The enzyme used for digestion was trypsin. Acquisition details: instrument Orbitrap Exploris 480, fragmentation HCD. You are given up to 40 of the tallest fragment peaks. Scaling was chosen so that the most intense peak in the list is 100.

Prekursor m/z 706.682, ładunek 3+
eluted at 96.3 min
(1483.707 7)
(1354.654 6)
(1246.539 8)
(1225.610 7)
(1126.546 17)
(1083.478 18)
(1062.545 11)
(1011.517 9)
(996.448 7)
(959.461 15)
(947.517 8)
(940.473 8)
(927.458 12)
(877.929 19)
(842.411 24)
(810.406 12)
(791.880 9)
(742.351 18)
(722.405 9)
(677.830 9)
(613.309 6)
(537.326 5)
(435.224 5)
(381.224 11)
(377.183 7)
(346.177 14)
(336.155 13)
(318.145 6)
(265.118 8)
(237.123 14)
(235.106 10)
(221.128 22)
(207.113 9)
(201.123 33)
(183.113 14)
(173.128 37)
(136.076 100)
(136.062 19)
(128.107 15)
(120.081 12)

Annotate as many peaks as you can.
381.224 y3 +PHK, 537.326 y4 +R, 722.405 y6 +NA, 940.473 y8 +AM(+15.99), 1011.517 y9 +A, 1126.546 y10 +D, 1225.610 y11 +V, 613.309 y11²⁺, 1354.654 y12 +E, 677.830 y12²⁺, 1483.707 y13 +E, 742.351 y13²⁺, 791.880 y14²⁺ +V, 842.411 y15²⁺ +T, 877.929 y16²⁺ +A, 959.461 y17²⁺ +Y, 201.123 b2 +VT, 435.224 b4 +YA, 947.517 y9-CH4SO, 1062.545 y10-CH4SO, 810.406 y15-CH4SO²⁺, 927.458 y17-CH4SO²⁺, 183.113 b2-H2O, 346.177 b3-H2O, 173.128 a2, 207.113 YA-CO internal, 235.106 YA internal, 237.123 TY-CO internal, 265.118 TY internal, 318.145 TYA-H2O internal, 336.155 TYA internal, 136.076 immonium Y

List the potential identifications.
#1 VTYATVEEVDAAM(+15.99)NARPHK [0.99]

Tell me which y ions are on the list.
y3, y4, y6, y8, y9, y10, y11, y12, y13, y14, y15, y16 and y17.

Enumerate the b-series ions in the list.
b2 and b4.

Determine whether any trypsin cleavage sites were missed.
It has none.